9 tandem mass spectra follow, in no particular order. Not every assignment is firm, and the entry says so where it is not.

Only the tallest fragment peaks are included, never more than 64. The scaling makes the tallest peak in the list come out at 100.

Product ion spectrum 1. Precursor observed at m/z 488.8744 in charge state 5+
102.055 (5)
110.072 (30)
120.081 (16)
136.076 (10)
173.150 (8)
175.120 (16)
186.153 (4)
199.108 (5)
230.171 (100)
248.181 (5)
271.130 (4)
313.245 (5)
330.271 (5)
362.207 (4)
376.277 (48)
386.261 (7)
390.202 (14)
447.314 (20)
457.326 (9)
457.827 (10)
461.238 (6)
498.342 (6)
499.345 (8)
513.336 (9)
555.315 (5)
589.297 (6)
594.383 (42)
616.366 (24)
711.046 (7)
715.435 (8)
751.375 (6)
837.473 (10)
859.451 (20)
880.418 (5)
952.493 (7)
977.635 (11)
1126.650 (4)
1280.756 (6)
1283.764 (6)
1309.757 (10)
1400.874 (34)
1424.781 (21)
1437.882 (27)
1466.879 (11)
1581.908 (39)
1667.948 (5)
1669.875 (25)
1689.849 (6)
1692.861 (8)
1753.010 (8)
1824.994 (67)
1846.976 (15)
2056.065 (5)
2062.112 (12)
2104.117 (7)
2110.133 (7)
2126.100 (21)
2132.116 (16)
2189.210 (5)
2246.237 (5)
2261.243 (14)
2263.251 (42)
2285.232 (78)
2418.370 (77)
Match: no reliable match

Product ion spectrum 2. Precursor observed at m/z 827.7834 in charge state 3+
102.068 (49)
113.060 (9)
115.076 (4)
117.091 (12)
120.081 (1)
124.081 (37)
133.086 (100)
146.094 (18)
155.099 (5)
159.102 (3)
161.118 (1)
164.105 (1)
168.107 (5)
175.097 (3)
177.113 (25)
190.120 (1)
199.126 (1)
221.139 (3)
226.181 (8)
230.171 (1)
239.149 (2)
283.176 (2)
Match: unassigned

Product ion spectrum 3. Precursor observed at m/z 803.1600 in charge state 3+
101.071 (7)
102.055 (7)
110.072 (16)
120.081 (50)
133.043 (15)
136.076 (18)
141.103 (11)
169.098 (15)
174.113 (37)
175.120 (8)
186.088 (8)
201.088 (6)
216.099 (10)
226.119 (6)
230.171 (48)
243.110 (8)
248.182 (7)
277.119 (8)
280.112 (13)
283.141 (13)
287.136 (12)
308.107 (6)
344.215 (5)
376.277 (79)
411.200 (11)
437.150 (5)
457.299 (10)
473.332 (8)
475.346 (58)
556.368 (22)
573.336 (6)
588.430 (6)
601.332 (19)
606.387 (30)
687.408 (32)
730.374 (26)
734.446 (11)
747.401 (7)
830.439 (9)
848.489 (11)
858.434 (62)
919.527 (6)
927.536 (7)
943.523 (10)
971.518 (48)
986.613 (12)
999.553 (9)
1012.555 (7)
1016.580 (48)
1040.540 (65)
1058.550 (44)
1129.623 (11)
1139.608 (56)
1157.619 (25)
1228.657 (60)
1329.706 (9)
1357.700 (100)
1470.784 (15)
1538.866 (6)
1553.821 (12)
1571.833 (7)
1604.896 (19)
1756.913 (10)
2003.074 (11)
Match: no peptide assigned

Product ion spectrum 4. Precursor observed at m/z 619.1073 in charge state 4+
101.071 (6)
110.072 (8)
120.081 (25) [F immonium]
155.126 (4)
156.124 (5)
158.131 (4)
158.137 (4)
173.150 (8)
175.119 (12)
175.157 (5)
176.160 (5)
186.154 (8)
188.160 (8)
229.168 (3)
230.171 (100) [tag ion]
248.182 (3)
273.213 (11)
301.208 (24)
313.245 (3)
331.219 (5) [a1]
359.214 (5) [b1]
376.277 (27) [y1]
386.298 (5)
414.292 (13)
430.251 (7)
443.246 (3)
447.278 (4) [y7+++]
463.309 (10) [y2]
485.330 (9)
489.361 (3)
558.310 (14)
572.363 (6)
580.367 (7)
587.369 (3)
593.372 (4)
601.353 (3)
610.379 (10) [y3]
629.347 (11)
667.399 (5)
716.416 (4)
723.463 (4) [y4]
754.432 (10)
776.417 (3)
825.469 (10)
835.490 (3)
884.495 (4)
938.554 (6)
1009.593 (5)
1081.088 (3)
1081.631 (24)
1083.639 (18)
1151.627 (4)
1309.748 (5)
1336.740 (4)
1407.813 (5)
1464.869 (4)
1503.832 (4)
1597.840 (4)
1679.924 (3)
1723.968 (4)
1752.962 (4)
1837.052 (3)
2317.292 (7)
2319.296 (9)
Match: (tmt)-ESGK(tmt)NC(cam)K(tmt)VC(cam)IFSK(tmt)
Conf.: 95%
Runners-up: n/a
Intensity explained: 34%

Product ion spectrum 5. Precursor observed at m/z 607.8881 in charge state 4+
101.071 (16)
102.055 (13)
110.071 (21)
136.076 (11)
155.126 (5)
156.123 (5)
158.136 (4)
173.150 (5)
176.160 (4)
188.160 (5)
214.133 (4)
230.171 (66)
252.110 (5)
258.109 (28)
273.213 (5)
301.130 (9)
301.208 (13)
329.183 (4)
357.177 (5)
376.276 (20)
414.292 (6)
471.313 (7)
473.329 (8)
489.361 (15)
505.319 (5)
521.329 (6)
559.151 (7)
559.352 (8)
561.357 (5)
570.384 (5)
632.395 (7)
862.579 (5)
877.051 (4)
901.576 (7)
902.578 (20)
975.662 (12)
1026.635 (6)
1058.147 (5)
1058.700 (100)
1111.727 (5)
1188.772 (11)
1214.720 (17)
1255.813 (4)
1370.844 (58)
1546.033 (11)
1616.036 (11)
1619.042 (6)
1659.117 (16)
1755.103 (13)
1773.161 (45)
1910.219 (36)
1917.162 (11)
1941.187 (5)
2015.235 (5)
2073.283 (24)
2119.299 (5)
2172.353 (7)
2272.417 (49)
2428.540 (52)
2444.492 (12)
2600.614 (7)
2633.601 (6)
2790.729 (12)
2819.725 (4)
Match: no reliable match

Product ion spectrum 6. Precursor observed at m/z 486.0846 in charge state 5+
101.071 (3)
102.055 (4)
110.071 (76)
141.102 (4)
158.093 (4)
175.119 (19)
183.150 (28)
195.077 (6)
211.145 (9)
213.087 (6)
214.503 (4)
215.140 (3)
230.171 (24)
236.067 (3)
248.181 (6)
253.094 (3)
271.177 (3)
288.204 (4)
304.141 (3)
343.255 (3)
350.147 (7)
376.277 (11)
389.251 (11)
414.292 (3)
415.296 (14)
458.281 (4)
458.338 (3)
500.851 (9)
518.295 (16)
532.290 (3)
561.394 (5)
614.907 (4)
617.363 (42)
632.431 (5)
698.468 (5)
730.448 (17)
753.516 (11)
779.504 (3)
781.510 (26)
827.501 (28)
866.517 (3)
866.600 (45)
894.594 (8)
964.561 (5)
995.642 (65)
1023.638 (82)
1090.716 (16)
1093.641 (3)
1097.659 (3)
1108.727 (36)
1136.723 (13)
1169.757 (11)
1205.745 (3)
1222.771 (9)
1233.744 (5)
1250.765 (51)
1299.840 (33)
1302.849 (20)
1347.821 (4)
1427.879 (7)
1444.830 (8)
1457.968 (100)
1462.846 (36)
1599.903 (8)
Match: unidentified

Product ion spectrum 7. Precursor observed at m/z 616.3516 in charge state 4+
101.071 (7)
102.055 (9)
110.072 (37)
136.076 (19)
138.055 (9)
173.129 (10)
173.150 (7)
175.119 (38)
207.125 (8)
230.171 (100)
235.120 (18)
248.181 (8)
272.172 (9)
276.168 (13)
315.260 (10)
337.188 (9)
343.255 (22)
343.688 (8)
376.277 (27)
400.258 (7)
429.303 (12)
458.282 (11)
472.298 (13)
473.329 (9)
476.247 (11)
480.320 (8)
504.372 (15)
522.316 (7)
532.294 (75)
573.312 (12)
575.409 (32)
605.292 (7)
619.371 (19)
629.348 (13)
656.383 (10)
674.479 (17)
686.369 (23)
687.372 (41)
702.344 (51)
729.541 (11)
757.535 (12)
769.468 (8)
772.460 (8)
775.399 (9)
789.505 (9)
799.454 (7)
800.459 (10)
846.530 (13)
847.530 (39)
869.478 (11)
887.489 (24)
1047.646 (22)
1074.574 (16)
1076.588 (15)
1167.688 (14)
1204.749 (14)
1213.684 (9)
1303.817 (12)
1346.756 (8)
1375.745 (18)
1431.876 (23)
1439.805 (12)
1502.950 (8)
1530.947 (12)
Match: none found

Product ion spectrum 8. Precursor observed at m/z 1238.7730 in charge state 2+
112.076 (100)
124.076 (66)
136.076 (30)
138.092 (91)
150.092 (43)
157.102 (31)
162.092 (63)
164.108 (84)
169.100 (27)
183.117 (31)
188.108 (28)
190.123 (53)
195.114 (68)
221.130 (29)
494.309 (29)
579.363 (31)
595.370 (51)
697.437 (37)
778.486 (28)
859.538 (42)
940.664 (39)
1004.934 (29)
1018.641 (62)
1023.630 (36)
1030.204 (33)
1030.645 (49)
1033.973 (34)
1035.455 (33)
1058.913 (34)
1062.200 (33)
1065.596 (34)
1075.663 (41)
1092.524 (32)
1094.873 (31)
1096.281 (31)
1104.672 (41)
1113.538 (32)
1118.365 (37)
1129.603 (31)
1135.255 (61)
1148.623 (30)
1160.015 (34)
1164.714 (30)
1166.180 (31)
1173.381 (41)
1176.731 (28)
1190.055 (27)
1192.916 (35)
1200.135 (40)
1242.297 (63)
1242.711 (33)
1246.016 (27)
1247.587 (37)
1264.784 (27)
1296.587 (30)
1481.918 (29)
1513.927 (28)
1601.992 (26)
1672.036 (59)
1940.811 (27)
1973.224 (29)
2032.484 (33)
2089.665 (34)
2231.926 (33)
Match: not identified

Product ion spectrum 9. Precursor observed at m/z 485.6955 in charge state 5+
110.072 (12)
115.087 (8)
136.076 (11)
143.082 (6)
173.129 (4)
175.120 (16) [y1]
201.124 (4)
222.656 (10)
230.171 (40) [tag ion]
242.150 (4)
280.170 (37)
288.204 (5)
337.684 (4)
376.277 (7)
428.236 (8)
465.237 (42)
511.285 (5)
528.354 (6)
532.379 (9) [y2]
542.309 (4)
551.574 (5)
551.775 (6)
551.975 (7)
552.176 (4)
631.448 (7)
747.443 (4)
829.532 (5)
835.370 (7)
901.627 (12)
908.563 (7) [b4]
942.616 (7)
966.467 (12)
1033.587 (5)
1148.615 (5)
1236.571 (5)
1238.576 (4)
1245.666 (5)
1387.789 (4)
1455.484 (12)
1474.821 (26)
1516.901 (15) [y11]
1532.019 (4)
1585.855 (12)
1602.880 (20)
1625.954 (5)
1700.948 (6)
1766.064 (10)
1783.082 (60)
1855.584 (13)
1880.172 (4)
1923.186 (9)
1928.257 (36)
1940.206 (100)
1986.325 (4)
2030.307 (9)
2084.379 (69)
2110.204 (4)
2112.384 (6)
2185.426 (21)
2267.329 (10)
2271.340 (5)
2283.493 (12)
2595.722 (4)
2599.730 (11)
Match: (tmt)-SFSK(tmt)PGGGNSGTK(tmt)K(tmt)R
Conf.: 55%
Runners-up: anything else (45%)

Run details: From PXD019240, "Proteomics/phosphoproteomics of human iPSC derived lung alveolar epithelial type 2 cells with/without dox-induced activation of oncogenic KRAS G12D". Material from Homo sapiens was analysed. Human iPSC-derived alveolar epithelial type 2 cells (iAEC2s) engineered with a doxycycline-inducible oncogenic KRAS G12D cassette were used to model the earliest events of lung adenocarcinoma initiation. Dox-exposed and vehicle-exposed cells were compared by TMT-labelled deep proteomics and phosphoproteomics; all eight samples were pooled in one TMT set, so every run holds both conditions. Enzyme used for proteolysis: trypsin. Instrument = Q Exactive HF-X. These are deconvoluted peaks, so an ion of higher charge, the precursor included, can appear at its 1+ m/z.